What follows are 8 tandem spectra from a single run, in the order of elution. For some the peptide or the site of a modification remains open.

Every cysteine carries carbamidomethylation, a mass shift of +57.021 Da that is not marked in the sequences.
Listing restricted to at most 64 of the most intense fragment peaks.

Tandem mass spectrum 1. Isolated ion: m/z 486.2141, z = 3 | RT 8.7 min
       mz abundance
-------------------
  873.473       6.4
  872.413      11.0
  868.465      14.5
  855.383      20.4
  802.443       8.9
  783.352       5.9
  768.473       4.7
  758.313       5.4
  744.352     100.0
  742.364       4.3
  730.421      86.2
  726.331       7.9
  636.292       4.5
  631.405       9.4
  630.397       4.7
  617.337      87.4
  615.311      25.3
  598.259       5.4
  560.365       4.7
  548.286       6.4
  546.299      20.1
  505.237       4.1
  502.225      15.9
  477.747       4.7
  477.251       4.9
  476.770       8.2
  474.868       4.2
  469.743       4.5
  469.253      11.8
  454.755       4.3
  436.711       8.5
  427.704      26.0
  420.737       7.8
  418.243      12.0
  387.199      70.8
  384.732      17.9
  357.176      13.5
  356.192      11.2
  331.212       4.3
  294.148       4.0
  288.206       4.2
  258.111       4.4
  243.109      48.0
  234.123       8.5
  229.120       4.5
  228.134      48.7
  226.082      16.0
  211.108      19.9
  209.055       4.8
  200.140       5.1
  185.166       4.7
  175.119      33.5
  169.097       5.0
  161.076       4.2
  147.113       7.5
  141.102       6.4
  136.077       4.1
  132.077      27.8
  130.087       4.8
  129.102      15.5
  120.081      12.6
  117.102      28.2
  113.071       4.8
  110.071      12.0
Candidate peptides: {"NFGEDM(+15.99)DDEKLK": "tentative, 45%"}
Peak labels:
y1-18 129.102
imm(F) 120.081
a2 234.123
y1 147.113
y10^2 598.259
y1-17 130.087
y8^2 505.237
Looks chimeric with: NQIAQSGVR (2+), giving y1 175.119, b2 243.109, b3 356.192, y4 418.243, y5 546.299, y6 617.337, y7 730.421

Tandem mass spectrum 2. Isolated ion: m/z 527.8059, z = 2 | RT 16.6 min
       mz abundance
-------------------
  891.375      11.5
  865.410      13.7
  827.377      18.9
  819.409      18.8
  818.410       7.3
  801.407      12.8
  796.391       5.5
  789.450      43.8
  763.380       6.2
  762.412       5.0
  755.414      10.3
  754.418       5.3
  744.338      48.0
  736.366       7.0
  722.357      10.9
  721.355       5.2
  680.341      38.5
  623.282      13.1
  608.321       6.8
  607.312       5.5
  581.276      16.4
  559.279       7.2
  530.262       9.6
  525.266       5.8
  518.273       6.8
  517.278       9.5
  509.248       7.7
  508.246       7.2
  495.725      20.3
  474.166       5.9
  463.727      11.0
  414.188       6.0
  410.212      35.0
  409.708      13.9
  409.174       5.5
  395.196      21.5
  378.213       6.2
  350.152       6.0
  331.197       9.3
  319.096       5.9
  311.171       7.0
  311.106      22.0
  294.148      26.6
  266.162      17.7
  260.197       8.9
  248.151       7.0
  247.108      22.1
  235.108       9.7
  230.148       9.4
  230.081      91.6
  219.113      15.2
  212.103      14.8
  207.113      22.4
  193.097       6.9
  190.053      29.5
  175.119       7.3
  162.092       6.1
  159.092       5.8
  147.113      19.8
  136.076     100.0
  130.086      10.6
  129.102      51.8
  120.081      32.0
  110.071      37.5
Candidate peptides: {"HKPGFLDLK": "speculative, 35%"}
Peak labels:
y1-18 129.102
y7 789.450
imm(H) 110.071
imm(F) 120.081
y1 147.113
b2 266.162
y1-17 130.086
y2 260.197
b2-18 248.151
Looks chimeric with: FSPNVVDM(+15.99)K (2+), giving b2 235.108, y2 294.148, y3 409.174, y4 508.246, y5 607.312, y6 721.355, y7 818.410

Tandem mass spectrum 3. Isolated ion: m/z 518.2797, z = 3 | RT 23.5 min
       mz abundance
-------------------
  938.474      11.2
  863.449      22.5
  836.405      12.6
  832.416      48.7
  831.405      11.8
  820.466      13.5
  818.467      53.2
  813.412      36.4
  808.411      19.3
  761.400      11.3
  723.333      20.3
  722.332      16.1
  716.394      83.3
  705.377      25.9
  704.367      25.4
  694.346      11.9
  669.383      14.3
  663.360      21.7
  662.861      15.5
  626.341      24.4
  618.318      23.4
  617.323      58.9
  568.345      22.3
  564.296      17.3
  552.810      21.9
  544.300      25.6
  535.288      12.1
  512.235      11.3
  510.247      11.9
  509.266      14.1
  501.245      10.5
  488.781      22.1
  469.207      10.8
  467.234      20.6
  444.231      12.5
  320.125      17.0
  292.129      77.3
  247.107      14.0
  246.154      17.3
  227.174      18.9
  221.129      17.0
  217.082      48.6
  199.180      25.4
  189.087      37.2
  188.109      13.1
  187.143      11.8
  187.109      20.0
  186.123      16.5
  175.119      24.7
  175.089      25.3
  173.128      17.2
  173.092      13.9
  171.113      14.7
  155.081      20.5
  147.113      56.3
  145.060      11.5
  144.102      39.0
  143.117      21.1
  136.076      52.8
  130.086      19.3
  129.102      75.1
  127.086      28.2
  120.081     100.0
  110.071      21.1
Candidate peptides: not identified

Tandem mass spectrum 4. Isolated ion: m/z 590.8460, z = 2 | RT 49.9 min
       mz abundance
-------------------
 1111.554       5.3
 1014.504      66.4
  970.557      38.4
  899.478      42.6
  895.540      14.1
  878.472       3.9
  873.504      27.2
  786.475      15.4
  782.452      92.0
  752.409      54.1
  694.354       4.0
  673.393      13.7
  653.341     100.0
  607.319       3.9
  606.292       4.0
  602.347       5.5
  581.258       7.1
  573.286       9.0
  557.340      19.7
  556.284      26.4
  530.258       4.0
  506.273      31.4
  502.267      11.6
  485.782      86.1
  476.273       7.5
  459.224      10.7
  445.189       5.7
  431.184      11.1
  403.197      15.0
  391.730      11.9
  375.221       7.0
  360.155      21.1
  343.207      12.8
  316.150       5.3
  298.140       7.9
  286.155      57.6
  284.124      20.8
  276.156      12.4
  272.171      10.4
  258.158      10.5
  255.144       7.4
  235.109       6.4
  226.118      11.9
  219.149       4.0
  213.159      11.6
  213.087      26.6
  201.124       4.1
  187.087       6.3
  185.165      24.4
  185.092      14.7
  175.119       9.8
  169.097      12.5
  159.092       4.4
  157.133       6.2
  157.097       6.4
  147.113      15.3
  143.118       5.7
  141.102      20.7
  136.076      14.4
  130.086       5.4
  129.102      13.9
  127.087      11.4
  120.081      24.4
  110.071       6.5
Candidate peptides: {"VWIPQPLATR": "fair, 80%"}
Peak labels:
y7 782.452
b2 286.155
y5 557.340
y8 895.540
y6^2 343.207
y7^2 391.730
a2 258.158
y1 175.119
imm(W) 159.092
b5-17 607.319
Looks chimeric with: APDFVFYAPR (2+), giving b2 169.097, y2 272.171, b3 284.124, y4 506.273, b5 530.258, y5 653.341, y6 752.409, y7 899.478, y8 1014.504, y9 1111.554

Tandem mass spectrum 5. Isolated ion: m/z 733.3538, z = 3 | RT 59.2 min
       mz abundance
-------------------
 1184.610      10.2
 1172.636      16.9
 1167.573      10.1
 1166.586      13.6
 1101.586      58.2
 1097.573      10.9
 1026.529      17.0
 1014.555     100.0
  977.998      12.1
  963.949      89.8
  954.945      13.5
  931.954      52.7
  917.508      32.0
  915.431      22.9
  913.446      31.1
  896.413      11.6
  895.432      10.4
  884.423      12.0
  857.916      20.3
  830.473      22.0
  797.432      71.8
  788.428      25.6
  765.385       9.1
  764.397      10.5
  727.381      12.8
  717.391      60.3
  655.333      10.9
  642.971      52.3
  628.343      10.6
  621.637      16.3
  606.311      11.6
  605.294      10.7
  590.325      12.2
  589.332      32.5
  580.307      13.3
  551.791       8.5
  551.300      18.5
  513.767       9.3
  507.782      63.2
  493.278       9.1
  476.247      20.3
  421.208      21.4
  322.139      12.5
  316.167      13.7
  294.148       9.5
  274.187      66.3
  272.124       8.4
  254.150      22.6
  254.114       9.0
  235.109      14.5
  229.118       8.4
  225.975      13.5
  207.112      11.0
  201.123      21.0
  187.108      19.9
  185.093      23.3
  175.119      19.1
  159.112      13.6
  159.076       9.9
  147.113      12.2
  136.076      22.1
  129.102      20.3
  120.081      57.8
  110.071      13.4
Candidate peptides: not identified

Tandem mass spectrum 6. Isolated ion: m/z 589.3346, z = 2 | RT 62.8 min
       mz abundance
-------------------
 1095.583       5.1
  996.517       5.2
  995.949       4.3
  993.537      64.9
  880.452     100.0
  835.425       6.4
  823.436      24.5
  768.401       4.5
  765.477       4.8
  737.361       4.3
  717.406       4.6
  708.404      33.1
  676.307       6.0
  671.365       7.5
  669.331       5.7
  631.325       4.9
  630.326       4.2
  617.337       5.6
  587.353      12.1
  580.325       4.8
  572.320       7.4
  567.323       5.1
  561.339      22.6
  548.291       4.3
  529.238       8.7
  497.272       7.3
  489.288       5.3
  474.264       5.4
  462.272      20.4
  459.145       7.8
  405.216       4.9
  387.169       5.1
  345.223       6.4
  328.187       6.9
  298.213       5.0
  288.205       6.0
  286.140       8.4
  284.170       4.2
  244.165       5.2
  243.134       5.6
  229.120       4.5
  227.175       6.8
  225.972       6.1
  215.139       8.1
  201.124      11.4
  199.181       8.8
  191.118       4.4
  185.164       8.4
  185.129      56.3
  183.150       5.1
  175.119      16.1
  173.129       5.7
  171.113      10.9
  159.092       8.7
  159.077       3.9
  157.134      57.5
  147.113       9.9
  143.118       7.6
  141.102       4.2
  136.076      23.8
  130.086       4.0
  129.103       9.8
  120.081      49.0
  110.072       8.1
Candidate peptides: no peptide assigned
Part of the spectrum fits: HIDYFNNQIIVDLVEQQHK (4+), giving y1 147.113, y2 284.170, b4 529.238, y5 669.331, b5 676.307, y6 768.401, y8 996.517, y9 1095.583

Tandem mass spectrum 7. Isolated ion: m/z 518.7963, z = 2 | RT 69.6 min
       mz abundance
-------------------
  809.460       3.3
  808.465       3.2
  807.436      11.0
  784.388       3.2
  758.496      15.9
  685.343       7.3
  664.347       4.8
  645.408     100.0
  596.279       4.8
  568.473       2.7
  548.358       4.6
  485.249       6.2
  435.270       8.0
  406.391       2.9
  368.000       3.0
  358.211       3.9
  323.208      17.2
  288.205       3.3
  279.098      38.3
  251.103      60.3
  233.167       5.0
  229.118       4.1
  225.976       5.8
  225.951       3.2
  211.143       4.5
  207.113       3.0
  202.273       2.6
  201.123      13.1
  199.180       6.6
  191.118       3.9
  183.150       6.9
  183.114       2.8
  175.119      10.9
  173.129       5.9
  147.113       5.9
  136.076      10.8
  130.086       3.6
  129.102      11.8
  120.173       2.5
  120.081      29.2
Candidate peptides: {"DYLPLFLR": "firm, 98%"}
Peak labels:
y5 645.408
a2 251.103
b2 279.098
imm(F) 120.081
y5^2 323.208
y6 758.496
y1 175.119
imm(Y) 136.076
y3 435.270
int. LP-28 183.150
y4 548.358
int. LP 211.143
int. PLF 358.211
y2 288.205

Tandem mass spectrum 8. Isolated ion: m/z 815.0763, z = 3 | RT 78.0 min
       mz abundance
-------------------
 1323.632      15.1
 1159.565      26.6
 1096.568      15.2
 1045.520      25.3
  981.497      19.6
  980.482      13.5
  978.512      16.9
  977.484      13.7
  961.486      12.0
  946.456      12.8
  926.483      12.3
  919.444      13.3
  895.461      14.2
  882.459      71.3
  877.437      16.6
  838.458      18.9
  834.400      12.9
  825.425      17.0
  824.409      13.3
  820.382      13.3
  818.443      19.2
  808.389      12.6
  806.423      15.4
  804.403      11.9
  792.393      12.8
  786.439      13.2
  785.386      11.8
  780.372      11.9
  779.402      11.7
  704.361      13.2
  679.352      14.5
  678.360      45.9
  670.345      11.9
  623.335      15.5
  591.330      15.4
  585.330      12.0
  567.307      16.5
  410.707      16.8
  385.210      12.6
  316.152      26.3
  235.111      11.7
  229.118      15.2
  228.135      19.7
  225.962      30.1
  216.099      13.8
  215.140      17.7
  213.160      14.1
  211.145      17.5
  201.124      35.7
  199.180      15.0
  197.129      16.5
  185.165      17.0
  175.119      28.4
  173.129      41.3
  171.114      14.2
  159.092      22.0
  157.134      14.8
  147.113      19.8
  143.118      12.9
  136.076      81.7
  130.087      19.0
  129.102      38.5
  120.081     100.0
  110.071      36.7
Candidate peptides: {"TVDIGVISAEDALNYGFSGVM(+15.99)LR": "good, 90%"}
Peak labels:
imm(F) 120.081
imm(Y) 136.076
y8 882.459
y6 678.360
a2 173.129
b2 201.124
y1 175.119
y10 1159.565
b3 316.152
y9 1045.520
int. LN 228.135
b9-18 838.458
y7 825.425
int. VI-28 185.165
b6-18 567.307
y5 591.330
int. DI 229.118
int. IG 171.114
int. VI 213.160
int. IG-28 143.118
int. VDIG 385.210
b6 585.330
y14-18^2 785.386
int. FS 235.111

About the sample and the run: The sample comes from Scophthalmus maximus. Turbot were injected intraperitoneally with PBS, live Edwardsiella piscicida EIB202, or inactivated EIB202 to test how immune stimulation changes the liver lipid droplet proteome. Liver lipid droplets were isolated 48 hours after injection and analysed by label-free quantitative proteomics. Sample conditions: material: liver lipid droplets; time: 48 hours post-injection; treatment: PBS injection (control). The enzyme used for digestion was trypsin. The instrument was Q Exactive HF, and the fragmentation method was HCD.